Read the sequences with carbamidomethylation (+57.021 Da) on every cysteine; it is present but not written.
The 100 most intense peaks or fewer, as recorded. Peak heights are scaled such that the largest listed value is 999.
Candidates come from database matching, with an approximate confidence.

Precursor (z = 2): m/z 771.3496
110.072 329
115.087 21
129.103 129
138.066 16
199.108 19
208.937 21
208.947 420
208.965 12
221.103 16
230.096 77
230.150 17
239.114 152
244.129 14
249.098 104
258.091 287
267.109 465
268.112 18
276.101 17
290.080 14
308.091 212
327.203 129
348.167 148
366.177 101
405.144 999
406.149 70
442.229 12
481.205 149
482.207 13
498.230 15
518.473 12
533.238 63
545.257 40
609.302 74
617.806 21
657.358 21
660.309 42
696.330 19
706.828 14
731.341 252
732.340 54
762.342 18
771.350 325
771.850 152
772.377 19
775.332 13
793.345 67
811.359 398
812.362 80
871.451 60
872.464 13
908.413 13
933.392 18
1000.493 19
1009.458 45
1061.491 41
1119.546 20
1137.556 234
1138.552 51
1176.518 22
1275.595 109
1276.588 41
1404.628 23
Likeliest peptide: HEVDKSDPTKPCE (0.99)
Modified residues: only the fixed ones; Matched intensity: 86%; Backbone bonds with an ion: 11 of 12; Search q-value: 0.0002; Precursor neutral mass: 1540.685 Da; Stretches of unproven order: C12-E13
Ions assigned: [(110.07, "imm(H)"), (199.11, "internal PT"), (230.10, "internal PC-28"), (230.15, "internal TK"), (239.11, "a2"), (244.13, "internal DK"), (249.10, "b2-18"), (258.09, "internal PC"), (267.11, "b2"), (268.11, "b2 13C"), (290.08, "y2-18"), (308.09, "y2"), (327.20, "internal PTK"), (348.17, "b3-18"), (366.18, "b3"), (405.14, "y3"), (406.15, "y3 13C"), (442.23, "internal DPTK"), (481.21, "b4"), (482.21, "b4 13C"), (533.24, "y4"), (609.30, "b5"), (617.81, "b11(2+)"), (696.33, "b6"), (731.34, "y6"), (732.34, "y6 13C"), (762.34, "precursor-18(2+)"), (771.35, "precursor(2+)"), (771.85, "precursor(2+) 13C"), (793.35, "b7-18"), (811.36, "b7"), (812.36, "b7 13C"), (908.41, "b8"), (933.39, "y8"), (1009.46, "b9"), (1061.49, "y9"), (1119.55, "b10-18"), (1137.56, "b10"), (1138.55, "b10 13C"), (1176.52, "y10"), (1275.60, "y11"), (1276.59, "y11 13C"), (1404.63, "y12")]

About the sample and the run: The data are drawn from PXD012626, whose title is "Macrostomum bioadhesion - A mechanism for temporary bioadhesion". The sample was sourced from Macrostomum lignano. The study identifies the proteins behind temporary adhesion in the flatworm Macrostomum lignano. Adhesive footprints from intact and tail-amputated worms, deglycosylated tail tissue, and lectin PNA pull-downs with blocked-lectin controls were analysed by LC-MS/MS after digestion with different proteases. Recorded for this sample: strain: DV1; material: tail tissue; extract: deglycosylated. The peptides result from digestion with trypsin. Measured on Q Exactive (HCD).